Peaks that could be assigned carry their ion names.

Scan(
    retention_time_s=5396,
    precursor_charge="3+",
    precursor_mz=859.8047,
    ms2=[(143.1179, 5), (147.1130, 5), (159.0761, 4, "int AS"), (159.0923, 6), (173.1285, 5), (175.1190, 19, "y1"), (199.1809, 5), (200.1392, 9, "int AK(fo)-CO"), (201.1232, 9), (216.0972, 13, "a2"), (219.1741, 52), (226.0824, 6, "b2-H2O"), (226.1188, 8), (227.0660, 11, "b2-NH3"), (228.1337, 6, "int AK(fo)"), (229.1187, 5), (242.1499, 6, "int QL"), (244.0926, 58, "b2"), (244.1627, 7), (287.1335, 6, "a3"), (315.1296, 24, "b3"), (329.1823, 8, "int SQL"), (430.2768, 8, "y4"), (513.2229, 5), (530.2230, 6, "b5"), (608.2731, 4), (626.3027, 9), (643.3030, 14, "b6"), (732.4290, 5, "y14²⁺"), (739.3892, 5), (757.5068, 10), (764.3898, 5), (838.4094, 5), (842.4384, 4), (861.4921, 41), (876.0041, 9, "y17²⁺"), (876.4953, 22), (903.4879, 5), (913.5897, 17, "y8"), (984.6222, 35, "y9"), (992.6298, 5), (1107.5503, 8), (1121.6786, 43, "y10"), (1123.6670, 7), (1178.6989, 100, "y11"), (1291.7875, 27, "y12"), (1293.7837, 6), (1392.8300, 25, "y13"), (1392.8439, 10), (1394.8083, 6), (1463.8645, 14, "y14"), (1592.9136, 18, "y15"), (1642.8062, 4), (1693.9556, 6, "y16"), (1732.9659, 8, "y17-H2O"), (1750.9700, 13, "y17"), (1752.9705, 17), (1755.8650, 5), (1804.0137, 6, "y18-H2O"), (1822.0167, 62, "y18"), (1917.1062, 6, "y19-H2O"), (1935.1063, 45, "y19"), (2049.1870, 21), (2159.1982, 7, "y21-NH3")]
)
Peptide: DQASQLLAGTEATLGHAK(fo)TLLAAIR, probable
Formula: C111H189N33O37 | Theoretical neutral mass: 2576.3922 Da | Error: +0.0 ppm | Matched intensity: 68% | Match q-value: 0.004 | Source protein: Laminin subunit alpha-5 (LAMA5, O15230) | Location: 2259-2283 | Protein's organism: Homo sapiens | Precursor neutral mass: 2576.392 Da

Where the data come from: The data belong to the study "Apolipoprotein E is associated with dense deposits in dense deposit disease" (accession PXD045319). The sample derives from Homo sapiens. Digestion of the proteins employed trypsin.